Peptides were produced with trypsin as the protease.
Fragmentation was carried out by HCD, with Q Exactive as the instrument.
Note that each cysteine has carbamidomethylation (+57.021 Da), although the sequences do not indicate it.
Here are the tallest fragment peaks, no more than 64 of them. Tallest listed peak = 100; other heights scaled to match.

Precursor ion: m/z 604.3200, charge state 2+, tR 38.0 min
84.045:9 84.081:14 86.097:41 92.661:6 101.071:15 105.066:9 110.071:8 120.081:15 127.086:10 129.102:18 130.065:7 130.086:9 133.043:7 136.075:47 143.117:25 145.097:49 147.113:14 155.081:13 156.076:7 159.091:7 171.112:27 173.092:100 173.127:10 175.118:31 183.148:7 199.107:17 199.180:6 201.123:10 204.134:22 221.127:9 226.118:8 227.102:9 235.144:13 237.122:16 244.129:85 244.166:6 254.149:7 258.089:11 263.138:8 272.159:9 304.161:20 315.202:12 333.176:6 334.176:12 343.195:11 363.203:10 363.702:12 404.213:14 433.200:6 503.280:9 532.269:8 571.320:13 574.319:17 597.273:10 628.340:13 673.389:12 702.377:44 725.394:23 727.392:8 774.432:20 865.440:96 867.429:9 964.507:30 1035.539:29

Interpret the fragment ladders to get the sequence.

Precursor m/z 604.3200, charge 2+, neutral mass 1206.625 Da.

The y-ion series, read from the C-terminus, with a start of 19.018 (water plus a proton):
y1 175.118: +156.100 = R
y2 304.161: +129.043 = E
y3 433.200: +129.039 = E
y4 532.269: +99.069 = V
y6 702.377: +170.108 = a gap (could be A + V, or G + L/I, in either order)
y7 865.440: +163.063 = Y
y8 964.507: +99.067 = V
y9 1035.539: +71.032 = A
Delta mass, final y ion to intact peptide (MH+): 172.09 = a gap (could be A + T, in either order)

b ladder as read from the N-terminus, with a proton (1.007) as the base:
b2 173.092: +172.085 = a gap (could be A + T, in either order)
b3 244.129: +71.037 = A
b4 343.195: +99.066 = V

Together the steps give [gap 172.085]AVY[gap 170.108]VEER, with each open stretch written as its mass.

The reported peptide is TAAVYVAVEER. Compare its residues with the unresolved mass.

The gap of 172.085 is TA, calculated 172.085.
The gap of 170.108 is VA, calculated 170.106.
The peptide's calculated mass is 1206.624 Da.

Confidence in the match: almost certain, 99%
Interpreted peaks:
- 175.118: y1
- 304.161: y2
- 433.200: y3
- 532.269: y4
- 702.377: y6
- 865.440: y7
- 964.507: y8
- 1035.539: y9
- 173.092: b2
- 244.129: b3
- 343.195: b4
- 155.081: b2-H2O
- 226.118: b3-H2O
- 145.097: a2
- 315.202: a4
- 143.117: int. AV-CO
- 171.112: int. AV
- 235.144: int. VY-CO
- 263.138: int. VY
- 334.176: int. AVY
- 84.045: immonium E-H2O
- 136.075: immonium Y